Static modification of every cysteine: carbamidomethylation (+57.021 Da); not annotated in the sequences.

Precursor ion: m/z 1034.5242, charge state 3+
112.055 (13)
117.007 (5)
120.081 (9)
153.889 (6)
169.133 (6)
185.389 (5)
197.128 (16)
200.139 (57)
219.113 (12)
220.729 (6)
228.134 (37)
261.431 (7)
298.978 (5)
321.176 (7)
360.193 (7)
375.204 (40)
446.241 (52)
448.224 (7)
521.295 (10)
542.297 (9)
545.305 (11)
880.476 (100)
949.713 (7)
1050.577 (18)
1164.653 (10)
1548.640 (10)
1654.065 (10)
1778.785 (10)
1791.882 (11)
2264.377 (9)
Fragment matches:
Imm-F: 120.081
int. VP-CO: 169.133
int. VP: 197.128
a2: 200.139
int. FA: 219.113
b2: 228.134
y3: 321.176
int. PVY: 360.193
b3: 375.204
b4: 446.241
y5: 521.295
b5: 545.305
y8: 880.476
y10: 1050.577
y16-NH3: 1791.882
Peptide candidates: {"NIFAVPTSFQTSIECENLGIPVYSLSSK": "90%"}
PTMs: only the fixed ones
Chemical formula: C139H217N33O45S
Precursor error: +2.6 ppm
Intensity explained: 77%
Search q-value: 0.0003
Observed mass: 3100.551 Da
Order not shown by the fragments: N1-I2, P6-L18, G19-I20, P21-Y23, S24-L25, S26-K28

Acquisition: The proteins were cleaved with trypsin. The instrument was Q Exactive.